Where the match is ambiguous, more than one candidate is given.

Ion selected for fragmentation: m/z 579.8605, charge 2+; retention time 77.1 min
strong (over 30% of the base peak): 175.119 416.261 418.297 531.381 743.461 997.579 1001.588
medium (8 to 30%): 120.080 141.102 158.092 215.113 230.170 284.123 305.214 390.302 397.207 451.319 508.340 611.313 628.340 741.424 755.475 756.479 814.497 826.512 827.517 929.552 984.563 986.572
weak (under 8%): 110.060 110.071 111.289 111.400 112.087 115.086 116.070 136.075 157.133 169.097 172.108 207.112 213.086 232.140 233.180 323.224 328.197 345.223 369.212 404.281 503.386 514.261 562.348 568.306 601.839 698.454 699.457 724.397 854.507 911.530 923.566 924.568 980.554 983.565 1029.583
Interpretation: [+304.2071]-LLPN[+0.9840]AIGR
Reliability: very strong
Modifications: a TMTpro tag on the N-terminus and deamidation on N4
Calculated mass: 1157.7093 Da
Backbone bonds with an ion: 6 of 7
Taxon: Homo sapiens
Measured neutral mass: 1157.706 Da
Order not fixed by the main ion series: P3-N4
What each peak is: {"y4": 416.261, "b4": 743.461, "y1": 175.119, "b2": 531.381, "b1": 418.297, "y6": 628.340, "b5": 814.497, "PN[+0.9840]A internal": 284.123, "y7": 741.424, "whole tag": 305.214, "y2-NH3": 215.113, "y1-NH3": 158.092, "LPN[+0.9840]A internal": 397.207, "a1": 390.302, "y6-NH3": 611.313, "PN[+0.9840] internal": 213.086, "y2": 232.140, "immonium R-NH3": 112.087, "y3": 345.223, "y7-NH3": 724.397, "a2": 503.386, "y3-NH3": 328.197, "y5-NH3": 514.261}

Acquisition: The sample derives from Homo sapiens. Peptides were produced with trypsin as the protease. Fragmentation: HCD; instrument: Orbitrap Exploris 480.